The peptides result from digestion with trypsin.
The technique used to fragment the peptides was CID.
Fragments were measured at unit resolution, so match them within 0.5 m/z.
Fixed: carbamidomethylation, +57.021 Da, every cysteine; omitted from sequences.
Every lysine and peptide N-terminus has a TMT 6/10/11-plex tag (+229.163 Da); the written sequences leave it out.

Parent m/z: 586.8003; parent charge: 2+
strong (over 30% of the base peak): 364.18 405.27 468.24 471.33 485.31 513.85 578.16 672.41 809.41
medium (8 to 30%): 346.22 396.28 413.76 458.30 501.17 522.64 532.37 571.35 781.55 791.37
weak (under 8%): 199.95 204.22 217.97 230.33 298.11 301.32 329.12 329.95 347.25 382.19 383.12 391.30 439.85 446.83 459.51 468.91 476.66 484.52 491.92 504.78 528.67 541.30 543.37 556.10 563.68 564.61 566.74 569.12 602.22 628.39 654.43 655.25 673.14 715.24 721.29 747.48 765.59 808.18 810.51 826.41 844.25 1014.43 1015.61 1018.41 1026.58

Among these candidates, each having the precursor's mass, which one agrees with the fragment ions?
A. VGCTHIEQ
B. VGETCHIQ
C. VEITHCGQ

C.

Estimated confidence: almost certain
Fragment annotation: 485.31 (b6^2+), 809.41 (b5), 513.85 (b7^2+), 578.16 (prec-18^2+), 364.18 (y3), 672.41 (b4), 405.27 (b5^2+), 413.76 (y7-18^2+), 571.35 (b3), 501.17 (y4), 396.28 (b5-18^2+), 791.37 (b5-18), 346.22 (y3-18), 781.55 (a5), 458.30 (b2), 329.12 (b1), 602.22 (y5), 810.51 (b5 iso1), 715.24 (y6), 654.43 (b4-18), 844.25 (y7), 1026.58 (b7), 543.37 (a3), 301.32 (a1), 655.25 (b4-18 iso1), 204.22 (y2), 826.41 (y7-18)